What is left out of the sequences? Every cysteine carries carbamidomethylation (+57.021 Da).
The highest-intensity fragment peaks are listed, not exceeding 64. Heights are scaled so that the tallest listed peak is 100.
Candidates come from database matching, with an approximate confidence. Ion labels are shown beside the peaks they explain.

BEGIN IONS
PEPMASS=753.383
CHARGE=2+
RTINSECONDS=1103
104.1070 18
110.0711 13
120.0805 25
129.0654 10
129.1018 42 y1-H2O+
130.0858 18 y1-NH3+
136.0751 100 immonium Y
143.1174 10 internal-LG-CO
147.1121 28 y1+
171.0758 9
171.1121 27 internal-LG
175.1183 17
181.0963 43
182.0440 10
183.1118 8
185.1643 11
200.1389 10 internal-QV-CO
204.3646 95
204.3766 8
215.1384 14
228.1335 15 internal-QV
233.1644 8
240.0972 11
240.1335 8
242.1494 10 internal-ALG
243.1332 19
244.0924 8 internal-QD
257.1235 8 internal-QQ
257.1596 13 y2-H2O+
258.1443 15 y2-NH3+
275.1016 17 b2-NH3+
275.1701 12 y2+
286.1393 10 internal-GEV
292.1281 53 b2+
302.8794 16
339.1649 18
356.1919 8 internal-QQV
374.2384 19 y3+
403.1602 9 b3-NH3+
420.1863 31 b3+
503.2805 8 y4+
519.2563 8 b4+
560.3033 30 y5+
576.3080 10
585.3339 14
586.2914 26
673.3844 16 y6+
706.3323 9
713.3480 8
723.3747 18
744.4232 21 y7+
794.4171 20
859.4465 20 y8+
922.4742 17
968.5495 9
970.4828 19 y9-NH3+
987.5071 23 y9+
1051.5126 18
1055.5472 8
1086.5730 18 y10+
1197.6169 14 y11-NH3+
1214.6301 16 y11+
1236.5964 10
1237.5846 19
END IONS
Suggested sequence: YQQVQDALGEVQK
Certainty: 99%
Mods: none; Calculated mass: 1504.7522 Da; Cleavages seen: 11 of 12; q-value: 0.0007; Species: Mus musculus; Neutral mass: 1504.751 Da

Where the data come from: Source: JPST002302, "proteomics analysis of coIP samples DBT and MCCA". Organism of origin: Mus musculus. Experimental condition: genotype: wild type; treatment: anti-MCCA antibody pull-down. Digestion: trypsin. Setup: Q Exactive, HCD.